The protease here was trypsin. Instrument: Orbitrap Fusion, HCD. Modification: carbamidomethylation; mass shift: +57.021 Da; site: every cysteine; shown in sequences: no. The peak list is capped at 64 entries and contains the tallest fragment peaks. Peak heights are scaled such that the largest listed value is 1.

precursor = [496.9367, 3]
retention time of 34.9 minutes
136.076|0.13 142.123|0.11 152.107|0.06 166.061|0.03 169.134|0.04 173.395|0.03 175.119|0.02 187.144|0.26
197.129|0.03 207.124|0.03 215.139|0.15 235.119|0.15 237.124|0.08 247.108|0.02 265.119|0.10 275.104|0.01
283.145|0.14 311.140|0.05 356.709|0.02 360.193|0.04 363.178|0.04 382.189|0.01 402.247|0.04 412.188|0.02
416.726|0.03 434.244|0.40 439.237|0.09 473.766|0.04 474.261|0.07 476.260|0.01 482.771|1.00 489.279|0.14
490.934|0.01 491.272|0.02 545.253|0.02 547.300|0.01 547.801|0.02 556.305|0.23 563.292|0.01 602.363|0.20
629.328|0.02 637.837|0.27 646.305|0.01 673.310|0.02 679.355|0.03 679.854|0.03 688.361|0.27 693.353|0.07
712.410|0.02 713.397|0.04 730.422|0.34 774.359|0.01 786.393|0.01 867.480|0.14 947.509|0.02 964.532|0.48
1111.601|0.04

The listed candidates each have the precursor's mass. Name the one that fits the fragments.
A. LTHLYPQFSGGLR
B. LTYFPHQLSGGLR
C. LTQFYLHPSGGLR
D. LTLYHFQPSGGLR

Final answer: B, LTYFPHQLSGGLR. Matched b and y ions per candidate: 6 for A, 14 for B, 6 for C and 6 for D.

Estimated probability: 99%
Explained peaks:
482.771,y(9)++
964.532,y(9)+
434.244,y(8)++
730.422,y(7)+
637.837,y(11)++
688.361,y(12)++
187.144,a(2)+
556.305,y(10)++
602.363,y(6)+
215.139,b(2)+
235.119,int. PH
283.145,int. YF-CO
489.279,y(5)+
867.480,y(8)+
136.076,Imm-Y
265.119,int. TY
237.124,int. TY-CO
474.261,y(9)-NH3++
311.140,int. YF
363.178,int. PHQ
1111.601,y(10)+
473.766,y(9)-H2O++
402.247,y(4)+
713.397,y(7)-NH3+
360.193,b(3)-H2O+
207.124,int. PH-CO
679.854,y(12)-NH3++
679.355,y(12)-H2O++
197.129,b(2)-H2O+
629.328,y(11)-NH3++
175.119,y(1)+
547.801,y(10)-H2O++ isotope
412.188,int. TYF
491.272,precursor-H2O+++ isotope
712.410,y(7)-H2O+
247.108,int. TY-H2O
545.253,int. YFPH
356.709,y(7)-H2O++
947.509,y(9)-NH3+
547.300,y(10)-H2O++
476.260,int. PHQL
382.189,int. FPH
563.292,int. PHQLS
490.934,precursor-H2O+++